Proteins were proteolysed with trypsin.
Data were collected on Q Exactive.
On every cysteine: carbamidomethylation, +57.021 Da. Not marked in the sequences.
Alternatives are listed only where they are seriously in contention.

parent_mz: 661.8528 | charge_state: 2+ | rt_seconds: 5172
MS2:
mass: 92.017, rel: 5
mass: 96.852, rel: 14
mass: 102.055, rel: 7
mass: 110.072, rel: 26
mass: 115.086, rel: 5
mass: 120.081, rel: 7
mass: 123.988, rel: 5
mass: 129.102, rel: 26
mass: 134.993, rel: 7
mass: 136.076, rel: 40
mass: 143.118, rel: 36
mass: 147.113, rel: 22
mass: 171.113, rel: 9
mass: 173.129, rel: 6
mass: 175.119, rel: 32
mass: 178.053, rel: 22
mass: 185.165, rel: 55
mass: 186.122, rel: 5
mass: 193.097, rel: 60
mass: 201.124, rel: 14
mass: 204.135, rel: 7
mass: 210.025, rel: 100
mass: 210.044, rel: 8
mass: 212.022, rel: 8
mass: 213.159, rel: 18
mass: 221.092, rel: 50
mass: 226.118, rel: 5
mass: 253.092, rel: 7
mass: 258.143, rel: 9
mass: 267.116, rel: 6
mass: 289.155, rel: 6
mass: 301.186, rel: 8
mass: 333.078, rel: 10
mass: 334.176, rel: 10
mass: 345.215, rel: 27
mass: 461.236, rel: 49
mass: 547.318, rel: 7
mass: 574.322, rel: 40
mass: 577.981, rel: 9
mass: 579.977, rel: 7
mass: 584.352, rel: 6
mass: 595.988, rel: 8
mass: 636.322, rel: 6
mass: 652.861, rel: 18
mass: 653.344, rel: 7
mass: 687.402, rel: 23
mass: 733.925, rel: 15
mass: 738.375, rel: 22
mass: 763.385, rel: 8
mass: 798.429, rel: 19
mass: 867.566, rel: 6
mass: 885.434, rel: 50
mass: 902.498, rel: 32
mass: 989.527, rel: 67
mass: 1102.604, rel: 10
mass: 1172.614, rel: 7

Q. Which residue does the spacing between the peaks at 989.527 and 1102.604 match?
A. gap=113.077; residue=leucine or isoleucine (L/I); residue mass=113.084

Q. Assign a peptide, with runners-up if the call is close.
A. GYLSSQILGQEK (almost certain)

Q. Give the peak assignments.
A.
- y9, 989.53
- a2, 193.10
- b2, 221.09
- y4, 461.24
- y5, 574.32
- imm. Y, 136.08
- internal LG-CO, 143.12
- y8, 902.50
- y1-H2O, 129.10
- y6, 687.40
- y1, 147.11
- y7-NH3, 798.43
- internal LS, 201.12
- y10, 1102.60
- b3, 334.18
- y2-H2O, 258.14
- internal LG, 171.11
- precursor-NH3^2, 653.34
- imm. E, 102.06
- internal LS-CO, 173.13

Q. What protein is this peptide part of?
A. MoxR family ATPase (PA3070, Q9HZD8), residues 19 to 30.

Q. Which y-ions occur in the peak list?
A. y1, y4, y5, y6, y8, y9 and y10.

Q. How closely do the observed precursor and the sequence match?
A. Theoretical m/z = 661.8512, thus error = +2.5 ppm.